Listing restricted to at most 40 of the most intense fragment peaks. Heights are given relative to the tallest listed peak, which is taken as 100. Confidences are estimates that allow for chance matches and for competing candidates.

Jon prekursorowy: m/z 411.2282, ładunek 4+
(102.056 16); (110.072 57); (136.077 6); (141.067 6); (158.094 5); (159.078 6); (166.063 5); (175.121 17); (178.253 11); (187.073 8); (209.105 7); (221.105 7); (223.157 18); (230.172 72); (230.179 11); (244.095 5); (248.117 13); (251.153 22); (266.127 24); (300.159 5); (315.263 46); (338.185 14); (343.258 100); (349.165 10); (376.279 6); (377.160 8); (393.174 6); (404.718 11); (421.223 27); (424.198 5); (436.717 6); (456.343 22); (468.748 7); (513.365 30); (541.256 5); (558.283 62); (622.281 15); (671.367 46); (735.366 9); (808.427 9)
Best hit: [TMT6plex]-LLGEGAHLHM[Oxidation]YR, probable; alternatively [TMT6plex]-LLGEGAHLH[Oxidation]MYR, unlikely
Modified residues: a TMT 6/10/11-plex tag on the N-terminus and oxidation on M10 | Calculated mass: 1640.8660 Da | Precursor error: +10.8 ppm | Bond coverage: 8 of 11 | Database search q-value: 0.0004 | Source protein: Cof-like hydrolase (Dhaf_4730, B8FYX3) | Residues: 97-108 | Protein's organism: Desulfitobacterium hafniense
Identified fragments, assuming the first: imm E 102.056, imm H 110.072, imm Y 136.077, y1-NH3+ 158.094, internal GE-CO 159.078, y1+ 175.121, internal GE 187.073, internal AH 209.105, internal HL-CO 223.157, whole tag 230.172, internal GEG 244.095, internal HL 251.153, internal GAH 266.127, internal LGE 300.159, a1+ 315.263, y2+ 338.185, b1+ 343.258, y6-CH4SO++ 404.718, y3-CH4SO+ 421.223, y6++ 436.717, b2+ 456.343, b3+ 513.365, y4-CH4SO+ 558.283, y4+ 622.281, y5-CH4SO+ 671.367, y5+ 735.366, y6-CH4SO+ 808.427

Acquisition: Sample from Desulfitobacterium hafniense DCB-2. Sample conditions: strain: DCB-2; material: cells; extract: OFF-Gel peptide fraction; fraction: 10. The peptides result from digestion with trypsin. Precursors were fragmented using HCD; instrument: Orbitrap Fusion Lumos.